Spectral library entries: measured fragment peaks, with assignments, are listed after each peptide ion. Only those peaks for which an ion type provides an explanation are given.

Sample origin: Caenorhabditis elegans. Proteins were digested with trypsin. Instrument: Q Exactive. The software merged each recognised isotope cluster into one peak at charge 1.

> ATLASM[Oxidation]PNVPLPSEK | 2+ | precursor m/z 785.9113
147.113	8	y1
173.092	9	b2
212.104	3	internal PN
268.167	36	b3-H2O
286.174	8	b3
311.171	5	internal PNV
357.213	6	b4
460.240	66	y4
670.376	67	y6
980.538	100	y9
1150.603	4	y11-CH4SO
1214.610	16	y11
Match probability: 0.99

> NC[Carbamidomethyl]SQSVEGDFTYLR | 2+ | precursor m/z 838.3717
275.080	100	b2
699.382	11	y5
814.421	8	y6
871.433	40	y7
1000.469	73	y8
1099.539	25	y9
1186.575	72	y10
1314.626	21	y11
1401.667	86	y12
Match probability: 0.99